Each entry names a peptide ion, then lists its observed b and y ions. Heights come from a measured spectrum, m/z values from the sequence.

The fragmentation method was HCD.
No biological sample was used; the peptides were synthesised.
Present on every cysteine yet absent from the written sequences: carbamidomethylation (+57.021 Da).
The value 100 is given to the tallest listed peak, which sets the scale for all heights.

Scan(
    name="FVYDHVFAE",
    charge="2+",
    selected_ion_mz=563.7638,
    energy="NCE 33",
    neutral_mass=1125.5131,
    msms={148.0604: (79, "y(1)"), 219.0975: (46, "y(2)"), 247.1441: (51, "b(2)"), 331.6503: (5, "b(5)(2+)"), 366.1660: (2, "y(3)"), 381.1845: (5, "b(6)(2+)"), 410.2074: (2, "b(3)"), 465.2344: (3, "y(4)"), 525.2344: (4, "b(4)"), 602.2933: (18, "y(5)"), 662.2933: (100, "b(5)"), 717.3203: (8, "y(6)"), 761.3617: (52, "b(6)"), 880.3835: (70, "y(7)"), 908.4301: (19, "b(7)"), 979.4672: (18, "b(8)")}
)

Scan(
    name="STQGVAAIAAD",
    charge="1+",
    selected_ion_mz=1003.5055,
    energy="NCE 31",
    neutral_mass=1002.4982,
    msms={189.0870: (5, "b(2)"), 205.0819: (5, "y(2)"), 276.1190: (12, "y(3)"), 317.1456: (15, "b(3)"), 374.1670: (63, "b(4)"), 389.2031: (7, "y(4)"), 460.2402: (4, "y(5)"), 473.2354: (44, "b(5)"), 531.2773: (7, "y(6)"), 544.2725: (47, "b(6)"), 615.3097: (100, "b(7)"), 728.3937: (33, "b(8)"), 799.4308: (17, "b(9)"), 870.4680: (3, "b(10)")}
)

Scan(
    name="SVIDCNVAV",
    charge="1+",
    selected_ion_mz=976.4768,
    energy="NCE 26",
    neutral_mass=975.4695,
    msms={187.1077: (6, "b(2)"), 300.1918: (4, "b(3)"), 415.2187: (12, "b(4)"), 562.2654: (4, "y(5)"), 575.2494: (11, "b(5)"), 677.2923: (3, "y(6)"), 689.2923: (26, "b(6)"), 788.3607: (100, "b(7)"), 790.3763: (6, "y(7)"), 859.3978: (19, "b(8)")}
)

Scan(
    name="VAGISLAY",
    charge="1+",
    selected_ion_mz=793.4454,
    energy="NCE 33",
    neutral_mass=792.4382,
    msms={171.1128: (53, "b(2)"), 182.0812: (18, "y(1)"), 228.1343: (100, "b(3)"), 253.1183: (56, "y(2)"), 341.2183: (29, "b(4)"), 428.2504: (54, "b(5)"), 541.3344: (29, "b(6)"), 612.3715: (11, "b(7)")}
)

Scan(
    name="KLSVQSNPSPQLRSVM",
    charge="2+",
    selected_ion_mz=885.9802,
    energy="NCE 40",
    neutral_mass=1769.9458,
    msms={150.0583: (5, "y(1)"), 242.1863: (16, "b(2)"), 329.2183: (20, "b(3)"), 428.2867: (5, "b(4)"), 492.2599: (14, "y(4)"), 605.3439: (12, "y(5)"), 643.3774: (3, "b(6)"), 733.4025: (4, "y(6)"), 757.4203: (4, "b(7)"), 830.4553: (44, "y(7)"), 917.4873: (16, "y(8)"), 1014.5401: (100, "y(9)"), 1038.5579: (4, "b(10)"), 1128.5830: (19, "y(10)"), 1215.6150: (33, "y(11)"), 1343.6736: (14, "y(12)"), 1442.7421: (10, "y(13)"), 1529.7740: (7, "y(14)")}
)

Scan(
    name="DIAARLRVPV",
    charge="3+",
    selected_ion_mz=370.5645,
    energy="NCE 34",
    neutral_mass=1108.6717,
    msms={215.1390: (18, "y(2)"), 229.1183: (2, "b(2)"), 370.2505: (7, "y(6)(2+)"), 398.7430: (2, "b(7)(2+)"), 405.7690: (8, "y(7)(2+)"), 441.2876: (100, "y(8)(2+)"), 470.3085: (1, "y(4)"), 497.8297: (4, "y(9)(2+)"), 583.3926: (3, "y(5)")}
)

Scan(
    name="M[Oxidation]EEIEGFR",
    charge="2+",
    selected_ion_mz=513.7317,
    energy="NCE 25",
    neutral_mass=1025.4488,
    msms={175.1190: (8, "y(1)"), 277.0853: (60, "b(2)"), 311.1714: (2, "y(5)(2+)"), 322.1874: (4, "y(2)"), 379.2088: (58, "y(3)"), 406.1279: (56, "b(3)"), 508.2514: (94, "y(4)"), 519.2119: (16, "b(4)"), 621.3355: (88, "y(5)"), 648.2545: (6, "b(5)"), 705.2760: (1, "b(6)"), 750.3781: (100, "y(6)"), 879.4207: (23, "y(7)")}
)

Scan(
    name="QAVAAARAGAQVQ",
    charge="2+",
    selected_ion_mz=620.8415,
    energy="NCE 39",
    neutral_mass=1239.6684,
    msms={147.0764: (32, "y(1)"), 200.1030: (100, "b(2)"), 246.1448: (10, "y(2)"), 299.1714: (60, "b(3)"), 370.2085: (9, "b(4)"), 374.2034: (1, "y(3)"), 398.7249: (2, "b(9)(2+)"), 434.2434: (4, "b(10)(2+)"), 441.2456: (4, "b(5)"), 498.2727: (7, "b(11)(2+)"), 668.3839: (10, "b(7)"), 729.4002: (8, "y(7)"), 796.4424: (29, "b(9)"), 800.4373: (26, "y(8)"), 867.4796: (26, "b(10)"), 871.4744: (46, "y(9)"), 942.5115: (100, "y(10)"), 995.5381: (17, "b(11)"), 1041.5800: (69, "y(11)"), 1094.6066: (3, "b(12)"), 1112.6171: (14, "y(12)")}
)

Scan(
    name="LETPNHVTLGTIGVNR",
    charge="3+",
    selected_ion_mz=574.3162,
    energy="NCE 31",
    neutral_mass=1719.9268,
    msms={175.1190: (6, "y(1)"), 243.1339: (65, "b(2)"), 279.6715: (7, "y(5)(2+)"), 289.1619: (6, "y(2)"), 344.1816: (9, "b(3)"), 346.6718: (2, "b(6)(2+)"), 388.2303: (10, "y(3)"), 445.2518: (100, "y(4)"), 446.7298: (3, "b(8)(2+)"), 531.7825: (1, "b(10)(2+)"), 555.2773: (1, "b(5)"), 558.3358: (30, "y(5)"), 582.3064: (1, "b(11)(2+)"), 583.8356: (16, "y(11)(2+)"), 640.8571: (8, "y(12)(2+)"), 659.3835: (15, "y(6)"), 689.3835: (27, "y(13)(2+)"), 692.3362: (5, "b(6)"), 716.4050: (52, "y(7)"), 739.9073: (62, "y(14)(2+)"), 791.4046: (4, "b(7)"), 804.4286: (10, "y(15)(2+)"), 829.4890: (19, "y(8)"), 892.4523: (7, "b(8)"), 930.5367: (50, "y(9)"), 1005.5364: (3, "b(9)"), 1029.6051: (16, "y(10)"), 1062.5579: (4, "b(10)"), 1163.6055: (4, "b(11)"), 1166.6641: (4, "y(11)"), 1280.7069: (2, "y(12)")}
)

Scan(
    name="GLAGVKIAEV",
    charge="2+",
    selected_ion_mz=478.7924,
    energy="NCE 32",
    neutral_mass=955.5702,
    msms={118.0863: (65, "y(1)"), 171.1128: (100, "b(2)"), 242.1499: (26, "b(3)"), 247.1288: (4, "y(2)"), 299.1714: (13, "b(4)"), 526.3348: (5, "b(6)"), 559.3450: (34, "y(5)"), 639.4188: (13, "b(7)"), 658.4134: (12, "y(6)"), 710.4559: (26, "b(8)"), 715.4349: (32, "y(7)"), 786.4720: (57, "y(8)"), 839.4985: (23, "b(9)")}
)

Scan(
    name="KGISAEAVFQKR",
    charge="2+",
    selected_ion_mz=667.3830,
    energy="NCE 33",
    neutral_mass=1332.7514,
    msms={175.1190: (33, "y(1)"), 186.1237: (15, "b(2)"), 299.2078: (34, "b(3)"), 303.2139: (8, "y(2)"), 329.1819: (2, "b(7)(2+)"), 374.7269: (1, "y(6)(2+)"), 386.2398: (9, "b(4)"), 431.2725: (8, "y(3)"), 457.2769: (13, "b(5)"), 474.7667: (3, "y(8)(2+)"), 518.2827: (10, "y(9)(2+)"), 574.8248: (9, "y(10)(2+)"), 578.3409: (28, "y(4)"), 586.3195: (10, "b(6)"), 603.3355: (15, "y(11)(2+)"), 657.3566: (8, "b(7)"), 677.4093: (24, "y(5)"), 748.4464: (51, "y(6)"), 756.4250: (9, "b(8)"), 877.4890: (47, "y(7)"), 903.4935: (4, "b(9)"), 948.5261: (44, "y(8)"), 1031.5520: (4, "b(10)"), 1035.5582: (100, "y(9)"), 1148.6422: (16, "y(10)"), 1159.6470: (3, "b(11)"), 1205.6637: (58, "y(11)")}
)